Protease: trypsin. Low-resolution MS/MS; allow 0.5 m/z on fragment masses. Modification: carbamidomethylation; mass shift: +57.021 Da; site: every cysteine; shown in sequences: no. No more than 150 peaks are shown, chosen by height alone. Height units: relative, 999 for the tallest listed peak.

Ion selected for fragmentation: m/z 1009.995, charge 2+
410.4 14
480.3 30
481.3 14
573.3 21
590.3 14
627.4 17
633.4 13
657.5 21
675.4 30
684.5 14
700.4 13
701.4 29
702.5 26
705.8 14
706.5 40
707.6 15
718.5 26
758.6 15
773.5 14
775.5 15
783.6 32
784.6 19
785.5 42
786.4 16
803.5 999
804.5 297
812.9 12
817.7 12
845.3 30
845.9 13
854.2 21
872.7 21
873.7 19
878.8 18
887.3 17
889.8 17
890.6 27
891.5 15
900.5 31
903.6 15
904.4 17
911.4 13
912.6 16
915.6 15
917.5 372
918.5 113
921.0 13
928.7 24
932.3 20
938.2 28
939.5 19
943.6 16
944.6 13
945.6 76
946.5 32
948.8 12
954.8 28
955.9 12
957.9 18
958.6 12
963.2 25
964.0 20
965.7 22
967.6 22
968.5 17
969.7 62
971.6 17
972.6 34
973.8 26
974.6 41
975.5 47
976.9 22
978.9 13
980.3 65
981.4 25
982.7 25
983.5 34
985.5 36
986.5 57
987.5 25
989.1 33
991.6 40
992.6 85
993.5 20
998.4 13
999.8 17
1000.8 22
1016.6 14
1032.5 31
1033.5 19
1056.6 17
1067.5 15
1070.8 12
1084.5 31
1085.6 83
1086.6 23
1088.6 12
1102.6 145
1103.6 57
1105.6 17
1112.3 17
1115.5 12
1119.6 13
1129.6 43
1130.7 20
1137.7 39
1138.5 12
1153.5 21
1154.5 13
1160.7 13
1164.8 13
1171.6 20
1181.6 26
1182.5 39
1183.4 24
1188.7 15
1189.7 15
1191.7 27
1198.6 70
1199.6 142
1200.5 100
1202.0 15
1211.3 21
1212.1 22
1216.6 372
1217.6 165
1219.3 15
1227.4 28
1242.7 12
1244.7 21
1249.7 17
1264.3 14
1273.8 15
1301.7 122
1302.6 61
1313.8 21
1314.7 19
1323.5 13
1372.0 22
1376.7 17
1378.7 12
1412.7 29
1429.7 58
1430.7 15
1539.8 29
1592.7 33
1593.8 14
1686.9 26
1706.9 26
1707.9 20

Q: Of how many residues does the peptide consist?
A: The peptide has 19 residues.

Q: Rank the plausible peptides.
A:
1. AGAINYQGDLVNPPEFGEK [secure]

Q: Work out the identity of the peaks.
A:
480.3,y(4)
803.5,y(7)
917.5,y(8)
1129.6,y(10)
1244.7,y(11)
1301.7,y(12)
1429.7,y(13)
1592.7,y(14)
1706.9,y(15)
718.5,b(7)
890.6,b(9)
1102.6,b(11)
1216.6,b(12)
1313.8,b(13)
1539.8,b(15)
1686.9,b(16)
785.5,y(7)-H2O
900.5,y(8)-NH3
1412.7,y(13)-NH3
573.3,b(6)-NH3
701.4,b(7)-NH3
985.5,b(10)-H2O
986.5,b(10)-NH3
1084.5,b(11)-H2O
1085.6,b(11)-NH3
1198.6,b(12)-H2O
1199.6,b(12)-NH3
975.5,a(10)
786.4,y(7)-H2O M+1
804.5,y(7) M+1
891.5,b(9) M+1
918.5,y(8) M+1
987.5,b(10)-NH3 M+1
1086.6,b(11)-NH3 M+1
1103.6,b(11) M+1
1130.7,y(10) M+1
1200.5,b(12)-NH3 M+1
1217.6,b(12) M+1
1302.6,y(12) M+1
1314.7,b(13) M+1
1430.7,y(13) M+1
1593.8,y(14) M+1
1707.9,y(15) M+1